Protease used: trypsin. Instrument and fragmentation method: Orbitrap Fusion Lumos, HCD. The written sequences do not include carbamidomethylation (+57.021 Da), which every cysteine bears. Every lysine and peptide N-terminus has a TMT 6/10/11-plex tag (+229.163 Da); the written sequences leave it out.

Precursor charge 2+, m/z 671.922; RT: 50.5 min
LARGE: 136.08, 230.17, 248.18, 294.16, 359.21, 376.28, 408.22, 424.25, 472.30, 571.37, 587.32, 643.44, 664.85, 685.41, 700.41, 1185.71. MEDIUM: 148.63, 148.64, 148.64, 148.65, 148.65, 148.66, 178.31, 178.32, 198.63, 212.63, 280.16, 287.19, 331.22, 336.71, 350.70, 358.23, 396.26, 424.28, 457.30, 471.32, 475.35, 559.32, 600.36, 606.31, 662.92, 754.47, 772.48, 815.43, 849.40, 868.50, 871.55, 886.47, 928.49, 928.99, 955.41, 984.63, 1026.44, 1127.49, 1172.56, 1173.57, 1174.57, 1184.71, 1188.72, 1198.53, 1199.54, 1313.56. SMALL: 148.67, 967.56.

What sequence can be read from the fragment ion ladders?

The 2+ precursor at m/z 671.922 corresponds to a neutral mass of 1341.829 Da.

y ladder, starting at 19.018 for water plus a proton, read from the C-terminus:
y1 376.28: +357.26 = K(+229.16)
y2 475.35: +99.07 = V
y4 643.44: +168.09 = possibly A + P
y5 772.48: +129.04 = E
y6 871.55: +99.07 = V
y7 984.63: +113.08 = L/I
From the last y ion to the whole peptide (MH+): 358.21 = E with the terminal +229.16

The b series is read from the N-terminus and starts from a proton (1.007):
b1 359.21: +358.20 = E with the terminal +229.16
b2 472.30: +113.09 = L/I
b3 571.37: +99.07 = V
b4 700.41: +129.04 = E
b6 868.50: +168.09 = possibly A + P
b7 967.56: +99.06 = V
From the last b ion up to MH+ less water: 357.27 = K(+229.16)

So far the sequence reads ELVE[gap 168.09]VK, with masses in place of the unread parts. Each L may be isoleucine.

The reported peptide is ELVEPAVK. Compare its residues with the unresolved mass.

168.09: PA, 168.090 by calculation
Whole peptide: calculated 1341.827 Da, measured 1341.829.

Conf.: 99%
Assignments: 376.28 (y1 +K), 475.35 (y2 +V), 643.44 (y4 +PA), 772.48 (y5 +E), 871.55 (y6 +V), 984.63 (y7 +L), 359.21 (b1 +E), 472.30 (b2 +L), 571.37 (b3 +V), 700.41 (b4 +E), 868.50 (b6 +PA), 967.56 (b7 +V), 754.47 (y5-H2O), 331.22 (a1), 662.92 (prec-H2O²⁺), 230.17 (tag ion)